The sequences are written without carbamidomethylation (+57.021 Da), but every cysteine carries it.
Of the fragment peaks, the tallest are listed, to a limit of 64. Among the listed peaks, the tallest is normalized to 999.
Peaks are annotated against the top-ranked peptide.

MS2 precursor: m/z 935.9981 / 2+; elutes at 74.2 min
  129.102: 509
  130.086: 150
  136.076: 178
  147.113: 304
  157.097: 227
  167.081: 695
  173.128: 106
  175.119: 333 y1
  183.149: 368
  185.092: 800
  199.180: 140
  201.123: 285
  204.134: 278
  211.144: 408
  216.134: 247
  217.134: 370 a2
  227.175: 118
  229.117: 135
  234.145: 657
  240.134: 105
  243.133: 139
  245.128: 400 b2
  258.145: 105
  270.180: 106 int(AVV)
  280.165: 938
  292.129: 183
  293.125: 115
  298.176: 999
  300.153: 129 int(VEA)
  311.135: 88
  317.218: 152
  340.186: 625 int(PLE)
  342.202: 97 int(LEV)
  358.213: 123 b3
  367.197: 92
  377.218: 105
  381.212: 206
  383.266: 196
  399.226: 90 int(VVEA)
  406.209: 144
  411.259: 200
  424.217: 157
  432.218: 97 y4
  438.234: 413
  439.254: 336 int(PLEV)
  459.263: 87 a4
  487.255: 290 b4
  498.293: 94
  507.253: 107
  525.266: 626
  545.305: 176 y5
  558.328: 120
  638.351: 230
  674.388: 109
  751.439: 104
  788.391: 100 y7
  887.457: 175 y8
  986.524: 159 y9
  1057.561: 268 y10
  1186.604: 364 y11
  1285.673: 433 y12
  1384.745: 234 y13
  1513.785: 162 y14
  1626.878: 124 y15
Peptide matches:
* FPLEVVEAVVNEIGAER (prob. 0.99)
Formula: C84H135N21O27
Error: -1.1 ppm
Explained intensity: 32%
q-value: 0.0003
Order not shown by the fragments: F1-P2, N11-E12, G14-E16

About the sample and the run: Digestion was done with trypsin. Fragmentation | HCD.